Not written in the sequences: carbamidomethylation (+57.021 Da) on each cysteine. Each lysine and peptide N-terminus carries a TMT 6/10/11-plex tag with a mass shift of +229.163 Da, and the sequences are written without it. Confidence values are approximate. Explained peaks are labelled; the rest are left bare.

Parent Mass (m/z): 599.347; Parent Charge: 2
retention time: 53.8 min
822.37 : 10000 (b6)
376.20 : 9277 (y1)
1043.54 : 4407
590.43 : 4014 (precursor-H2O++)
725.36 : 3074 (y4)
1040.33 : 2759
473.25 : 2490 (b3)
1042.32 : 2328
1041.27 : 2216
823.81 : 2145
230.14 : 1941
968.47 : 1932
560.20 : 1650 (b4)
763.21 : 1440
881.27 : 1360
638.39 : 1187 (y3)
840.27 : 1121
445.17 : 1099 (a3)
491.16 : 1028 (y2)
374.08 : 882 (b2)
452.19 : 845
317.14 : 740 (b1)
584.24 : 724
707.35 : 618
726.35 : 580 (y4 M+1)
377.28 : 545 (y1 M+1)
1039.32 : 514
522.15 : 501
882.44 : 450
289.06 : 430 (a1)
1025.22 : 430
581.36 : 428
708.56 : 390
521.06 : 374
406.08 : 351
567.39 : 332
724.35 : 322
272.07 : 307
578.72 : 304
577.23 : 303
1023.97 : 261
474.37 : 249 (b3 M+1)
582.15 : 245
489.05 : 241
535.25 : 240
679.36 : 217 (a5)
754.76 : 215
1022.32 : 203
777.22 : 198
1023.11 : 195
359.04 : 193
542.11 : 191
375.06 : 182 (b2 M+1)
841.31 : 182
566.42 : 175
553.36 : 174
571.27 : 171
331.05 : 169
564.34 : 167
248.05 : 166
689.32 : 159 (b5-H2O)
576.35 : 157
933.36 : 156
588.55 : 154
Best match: SGVSFDK
Confidence in the match: 99%
Next best: none
Molecular formula: C48[13C]8H90N10[15N]2O16
Theoretical neutral mass: 1196.6807 Da
Explained intensity: 54%
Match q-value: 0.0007
Source protein: Sodium/potassium-transporting ATPase subunit alpha-1 (Atp1a1, Q8VDN2)
Location: 407-413
Species: Mus musculus
Measured neutral mass: 1196.679 Da
Cleavage: one end was not made by the enzyme

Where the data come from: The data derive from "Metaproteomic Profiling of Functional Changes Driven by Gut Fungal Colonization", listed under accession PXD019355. The origin of the sample is Mus musculus. Protein cleavage by trypsin. Acquisition details: instrument Orbitrap Fusion Lumos, fragmentation CID. The fragment scans are low resolution (about ±0.5 m/z).